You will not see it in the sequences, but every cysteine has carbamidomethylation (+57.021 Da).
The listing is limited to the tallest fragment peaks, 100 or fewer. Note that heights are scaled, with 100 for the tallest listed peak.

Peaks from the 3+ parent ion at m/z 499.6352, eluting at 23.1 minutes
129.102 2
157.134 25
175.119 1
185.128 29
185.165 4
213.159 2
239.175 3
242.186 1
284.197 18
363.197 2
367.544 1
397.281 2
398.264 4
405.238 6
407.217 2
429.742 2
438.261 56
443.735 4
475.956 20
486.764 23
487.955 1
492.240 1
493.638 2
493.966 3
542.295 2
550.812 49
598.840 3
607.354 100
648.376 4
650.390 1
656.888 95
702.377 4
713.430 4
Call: ALVLKNRPLETSR [0.99]
Modified residues: none; Elemental formula: C65H117N21O19; Monoisotopic mass: 1495.8835 Da; Backbone bonds with an ion: 10 of 12; Order not shown by the fragments: P8-L9, T11-S12
Peak assignments: 157.134 [a2], 175.119 [y1], 185.128 [b2], 185.165 [int(LV-CO)], 213.159 [int(LV)], 242.186 [int(LK)], 284.197 [b3], 363.197 [y3], 397.281 [b4], 398.264 [b7^2], 405.238 [y10^3], 429.742 [y7^2], 438.261 [y11^3], 475.956 [y12^3], 486.764 [y8^2], 492.240 [y4], 542.295 [y9-NH3^2], 550.812 [y9^2], 598.840 [y10-NH3^2], 607.354 [y10^2], 648.376 [y11-NH3^2], 656.888 [y11^2], 702.377 [y6], 713.430 [y12^2]

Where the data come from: Fragmentation | HCD. Origin: chemical peptide synthesis.